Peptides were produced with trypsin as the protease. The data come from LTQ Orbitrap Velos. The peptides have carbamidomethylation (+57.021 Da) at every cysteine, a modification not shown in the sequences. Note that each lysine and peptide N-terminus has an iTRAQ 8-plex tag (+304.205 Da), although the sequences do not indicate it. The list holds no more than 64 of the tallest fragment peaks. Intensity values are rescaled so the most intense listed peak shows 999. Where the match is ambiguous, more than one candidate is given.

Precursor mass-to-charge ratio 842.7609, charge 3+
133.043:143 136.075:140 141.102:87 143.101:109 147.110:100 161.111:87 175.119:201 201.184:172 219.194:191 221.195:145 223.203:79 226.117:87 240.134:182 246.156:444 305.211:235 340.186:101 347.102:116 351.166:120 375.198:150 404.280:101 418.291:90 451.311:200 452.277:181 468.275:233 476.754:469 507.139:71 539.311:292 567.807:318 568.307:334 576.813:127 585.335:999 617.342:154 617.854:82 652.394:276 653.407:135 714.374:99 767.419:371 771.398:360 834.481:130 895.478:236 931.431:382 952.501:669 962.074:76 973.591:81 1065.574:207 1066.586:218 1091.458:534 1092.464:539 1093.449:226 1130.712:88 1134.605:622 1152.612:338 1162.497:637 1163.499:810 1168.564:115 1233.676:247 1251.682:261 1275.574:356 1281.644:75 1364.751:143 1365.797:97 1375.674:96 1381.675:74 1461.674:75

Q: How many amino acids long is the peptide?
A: 20 residues in total.

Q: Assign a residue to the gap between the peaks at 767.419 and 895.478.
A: The residue matching the gap of 128.059 is glutamine (Q), residue mass 128.059.

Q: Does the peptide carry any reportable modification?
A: No, none to report.

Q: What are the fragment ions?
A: y1 +R at 175.119, y2 +A at 246.156, y3 +E at 375.198, y5 +PL at 585.335, y6 +E at 714.374, y7 +G at 771.398, y8 +C at 931.431, y9 +C at 1091.458, y10 +A at 1162.497, y11 +I at 1275.574, y13 +SV at 1461.674, b1 +Y at 468.275, b2 +A at 539.311, b3 +L at 652.394, b4 +D at 767.419, b5 +Q at 895.478, b6 +G at 952.501, b7 +L at 1065.574, b8 +S at 1152.612, b9 +V at 1251.682, b10 +I at 1364.751, y5-NH3 at 568.307, b8-H2O at 1134.605, b9-H2O at 1233.676, int EPL at 340.186, int CGE at 347.102, imm(C(cam)) at 133.043, imm(Y) at 136.075, whole tag at 305.211, b7 M+1 at 1066.586, y9 M+1 at 1092.464, y10 M+1 at 1163.499

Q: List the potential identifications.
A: {"YALDQGLSVIACCGEPLEAR": "almost certain"}

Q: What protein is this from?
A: Triosephosphate isomerase/glyceraldehyde-3-phosphate dehydrogenase (TPI-GapC3, Q9LE93), residues 139 to 158.

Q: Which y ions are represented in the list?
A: y1, y2, y3, y5, y6, y7, y8, y9, y10, y11 and y13.